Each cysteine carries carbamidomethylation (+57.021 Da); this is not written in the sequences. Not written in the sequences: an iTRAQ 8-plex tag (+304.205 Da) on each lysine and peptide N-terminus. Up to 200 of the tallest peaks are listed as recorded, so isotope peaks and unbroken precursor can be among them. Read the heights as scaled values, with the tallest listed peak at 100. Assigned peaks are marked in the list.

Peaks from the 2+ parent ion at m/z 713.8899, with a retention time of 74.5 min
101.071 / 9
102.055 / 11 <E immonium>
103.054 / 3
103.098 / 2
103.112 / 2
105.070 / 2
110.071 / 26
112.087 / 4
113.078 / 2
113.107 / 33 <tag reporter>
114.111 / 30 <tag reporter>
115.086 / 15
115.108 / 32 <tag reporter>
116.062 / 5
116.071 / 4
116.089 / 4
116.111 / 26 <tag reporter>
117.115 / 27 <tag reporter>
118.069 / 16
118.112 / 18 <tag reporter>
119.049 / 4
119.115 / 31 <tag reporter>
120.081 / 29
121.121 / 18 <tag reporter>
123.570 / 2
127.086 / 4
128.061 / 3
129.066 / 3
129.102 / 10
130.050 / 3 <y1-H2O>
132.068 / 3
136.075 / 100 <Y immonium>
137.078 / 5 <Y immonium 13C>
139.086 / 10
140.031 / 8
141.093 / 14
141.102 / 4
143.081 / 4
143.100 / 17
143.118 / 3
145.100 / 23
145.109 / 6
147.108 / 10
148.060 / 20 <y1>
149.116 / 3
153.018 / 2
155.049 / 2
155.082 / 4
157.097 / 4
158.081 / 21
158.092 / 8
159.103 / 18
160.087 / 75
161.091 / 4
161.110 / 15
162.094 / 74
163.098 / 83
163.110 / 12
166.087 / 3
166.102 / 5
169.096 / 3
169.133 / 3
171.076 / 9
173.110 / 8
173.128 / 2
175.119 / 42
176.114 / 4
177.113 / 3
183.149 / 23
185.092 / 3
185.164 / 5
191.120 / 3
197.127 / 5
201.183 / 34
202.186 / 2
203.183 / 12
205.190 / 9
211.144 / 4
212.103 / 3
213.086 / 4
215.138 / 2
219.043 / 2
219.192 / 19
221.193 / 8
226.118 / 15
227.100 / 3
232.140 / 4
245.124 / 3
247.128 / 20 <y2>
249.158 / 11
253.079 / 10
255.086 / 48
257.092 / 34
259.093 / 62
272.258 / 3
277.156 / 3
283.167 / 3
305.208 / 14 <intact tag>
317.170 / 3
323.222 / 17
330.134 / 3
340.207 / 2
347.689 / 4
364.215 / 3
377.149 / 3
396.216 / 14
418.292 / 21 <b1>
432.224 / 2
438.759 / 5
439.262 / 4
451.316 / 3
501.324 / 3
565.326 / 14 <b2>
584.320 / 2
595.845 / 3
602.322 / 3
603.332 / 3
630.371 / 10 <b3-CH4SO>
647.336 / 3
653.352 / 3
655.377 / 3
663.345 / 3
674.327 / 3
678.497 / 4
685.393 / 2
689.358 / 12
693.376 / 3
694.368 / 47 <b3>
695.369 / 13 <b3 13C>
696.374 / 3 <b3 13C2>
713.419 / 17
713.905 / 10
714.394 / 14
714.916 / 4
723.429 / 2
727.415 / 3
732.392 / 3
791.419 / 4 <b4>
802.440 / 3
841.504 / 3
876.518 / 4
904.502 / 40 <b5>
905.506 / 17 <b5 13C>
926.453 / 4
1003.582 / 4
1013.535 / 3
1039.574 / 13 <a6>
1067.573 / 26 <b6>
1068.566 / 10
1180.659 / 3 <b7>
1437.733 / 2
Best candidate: LM(+15.99)EPIYLVE [confident]
Modified residues: oxidation on M2; Molecular formula: C59[13C]7H107N12[15N]O19S; Mass error: -5.6 ppm; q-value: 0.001; Source protein: Elongation factor 2 (EEF2, P13639); Residues: 740-748; Taxon: Homo sapiens; Neutral mass: 1425.765 Da; Order not fixed by the main ion series: none

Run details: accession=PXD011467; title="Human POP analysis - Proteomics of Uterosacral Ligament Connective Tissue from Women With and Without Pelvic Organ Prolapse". Species of origin: Homo sapiens. Conditions of this sample: material: uterosacral ligament connective tissue. enzyme=trypsin. The instrument in this experiment was Q Exactive.